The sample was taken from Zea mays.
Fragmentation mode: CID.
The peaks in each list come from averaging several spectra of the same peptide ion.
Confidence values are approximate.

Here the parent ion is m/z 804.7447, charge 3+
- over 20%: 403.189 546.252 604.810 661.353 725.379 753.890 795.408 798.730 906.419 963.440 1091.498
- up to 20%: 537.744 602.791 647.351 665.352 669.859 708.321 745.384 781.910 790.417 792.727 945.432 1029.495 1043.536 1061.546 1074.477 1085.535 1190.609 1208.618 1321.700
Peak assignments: {"708.321": "y5", "403.189": "y6 2+ +P", "906.419": "y7 +T", "963.440": "y8 +G", "1091.498": "y9 +Q", "546.252": "y9 2+", "602.791": "y10 2+ +L", "1085.535": "y19 2+", "665.352": "b6", "1061.546": "b10", "1208.618": "b11 +F", "604.810": "b11 2+", "1321.700": "b12 +L", "661.353": "b12 2+", "725.379": "b13 2+ +Q", "753.890": "b14 2+ +G", "945.432": "y8-H2O", "1074.477": "y9-NH3", "537.744": "y9-NH3 2+", "1043.536": "b10-H2O", "1190.609": "b11-H2O", "745.384": "b14-NH3 2+", "795.408": "b15-H2O 2+", "798.730": "precursor-H2O 3+"}
Best hit: ELLATHPGLEFLQGTPEFQER (confidence 0.90)
Mods: none